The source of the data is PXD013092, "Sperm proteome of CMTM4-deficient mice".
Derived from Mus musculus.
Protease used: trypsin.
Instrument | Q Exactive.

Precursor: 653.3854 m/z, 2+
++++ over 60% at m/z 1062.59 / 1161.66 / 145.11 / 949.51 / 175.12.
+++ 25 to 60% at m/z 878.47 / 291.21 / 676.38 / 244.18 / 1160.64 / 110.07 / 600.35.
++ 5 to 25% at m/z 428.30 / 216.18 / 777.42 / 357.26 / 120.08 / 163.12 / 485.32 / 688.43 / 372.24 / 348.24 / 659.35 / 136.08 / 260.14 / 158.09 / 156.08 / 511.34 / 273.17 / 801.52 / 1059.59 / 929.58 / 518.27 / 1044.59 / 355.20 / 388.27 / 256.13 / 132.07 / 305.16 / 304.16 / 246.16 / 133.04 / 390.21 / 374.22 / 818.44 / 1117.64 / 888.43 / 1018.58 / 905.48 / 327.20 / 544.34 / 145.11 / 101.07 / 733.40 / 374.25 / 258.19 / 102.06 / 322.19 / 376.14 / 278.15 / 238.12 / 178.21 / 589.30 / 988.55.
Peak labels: 120.08 -> imm F, 145.11 -> whole tag, 158.09 -> y1-NH3, 175.12 -> y1, 216.18 -> a1, 238.12 -> internal PSA-H2O, 244.18 -> b1, 256.13 -> internal PSA, 305.16 -> y2-NH3, 322.19 -> y2, 355.20 -> internal PSAV, 357.26 -> b2, 428.30 -> b3, 511.34 -> b4-H2O, 659.35 -> y6-NH3, 676.38 -> y6, 777.42 -> y7, 878.47 -> y8, 949.51 -> y9, 1044.59 -> y10-H2O, 1062.59 -> y10
Putative peptide: [iTRAQ4plex]-VLATTPSAVFR
Certainty: 99%
Mods: an iTRAQ 4-plex tag on the N-terminus | Elemental formula: C57[13C]3H100N15[15N]O16 | Monoisotopic mass: 1304.7574 Da | Matched intensity: 51% | Bond coverage: 7 of 10 | Protein match: Aladin (Aaas, P58742) | Location: 302-312 | Measured neutral mass: 1304.756 Da